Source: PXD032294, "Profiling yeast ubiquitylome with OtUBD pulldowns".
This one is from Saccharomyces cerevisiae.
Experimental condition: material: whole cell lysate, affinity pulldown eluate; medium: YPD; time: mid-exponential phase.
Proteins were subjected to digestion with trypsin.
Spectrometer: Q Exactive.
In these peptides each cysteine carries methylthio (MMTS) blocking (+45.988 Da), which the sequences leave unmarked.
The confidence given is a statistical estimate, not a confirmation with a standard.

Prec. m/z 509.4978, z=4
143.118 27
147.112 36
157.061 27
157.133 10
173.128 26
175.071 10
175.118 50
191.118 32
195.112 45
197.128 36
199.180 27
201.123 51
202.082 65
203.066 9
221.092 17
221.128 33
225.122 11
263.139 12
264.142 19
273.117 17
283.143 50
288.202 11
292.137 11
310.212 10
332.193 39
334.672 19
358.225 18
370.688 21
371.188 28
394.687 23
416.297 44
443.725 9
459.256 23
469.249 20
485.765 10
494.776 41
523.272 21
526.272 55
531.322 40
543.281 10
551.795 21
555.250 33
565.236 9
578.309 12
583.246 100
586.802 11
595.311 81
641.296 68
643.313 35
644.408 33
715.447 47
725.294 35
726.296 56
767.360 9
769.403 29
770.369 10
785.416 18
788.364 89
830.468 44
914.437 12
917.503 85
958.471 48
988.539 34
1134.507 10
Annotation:
y1	147.11
a2	175.07
y2-NH3	201.12
b2	203.07
y4	332.19
y8^2+	394.69
y5	469.25
y6	526.27
a5	555.25
b5-H2O	565.24
b5	583.25
y7	641.30
b7	767.36
y8-H2O	770.37
y8	788.36
b8	914.44
y10	958.47
b10	1134.51
Best hit: SDKDHIAFYGIFDGHGGAK - 0.99
Calculated monoisotopic mass: 2033.9595 Da
Error: +1.3 ppm
Intensity explained: 32%
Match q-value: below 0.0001
Source protein: Protein phosphatase 2C homolog 2 (PTC2, P39966)
Position in protein: 50-68
Observed mass: 2033.962 Da